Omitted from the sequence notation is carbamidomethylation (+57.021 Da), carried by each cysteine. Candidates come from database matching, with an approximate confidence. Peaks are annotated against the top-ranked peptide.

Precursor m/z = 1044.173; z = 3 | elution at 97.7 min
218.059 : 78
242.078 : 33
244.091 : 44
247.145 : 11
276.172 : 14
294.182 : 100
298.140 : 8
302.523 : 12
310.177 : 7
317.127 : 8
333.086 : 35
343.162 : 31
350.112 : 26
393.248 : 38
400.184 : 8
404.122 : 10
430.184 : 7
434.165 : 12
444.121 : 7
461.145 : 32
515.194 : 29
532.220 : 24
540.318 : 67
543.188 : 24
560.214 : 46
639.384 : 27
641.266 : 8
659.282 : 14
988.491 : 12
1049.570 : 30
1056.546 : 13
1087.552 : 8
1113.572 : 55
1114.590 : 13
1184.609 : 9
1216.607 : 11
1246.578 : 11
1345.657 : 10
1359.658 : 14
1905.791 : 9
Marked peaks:
* 294.182 = y2
* 218.059 = b2
* 540.318 = y4
* 1113.572 = y10
* 560.214 = b5
* 244.091 = DQ internal
* 393.248 = y3
* 333.086 = b3
* 461.145 = b4
* 343.162 = DQV internal
* 639.384 = y5
* 543.188 = b5-NH3
* 532.220 = a5
* 659.282 = b6
* 276.172 = y2-H2O
* 1056.546 = y9
* 247.145 = VF internal
* 404.122 = CDQ internal
* 641.266 = b6-H2O
* 444.121 = b4-NH3
Suggested sequence: GCDQVVFLNENRDVEELGGM(ox)NVVFVFK
Estimated probability: 90%
Formula: C137H212N36O44S2 | Calculated monoisotopic mass: 3129.4900 Da | Explained intensity: 71% | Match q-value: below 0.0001 | Order not fixed by the main ion series: G1-C2, F7-L17, G19-V22, F26-K27

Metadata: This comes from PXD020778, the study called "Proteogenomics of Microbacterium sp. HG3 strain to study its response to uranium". Species: Microbacterium sp. Sample conditions: strain: HG3. The protease here was trypsin. Which instrument? Q Exactive HF.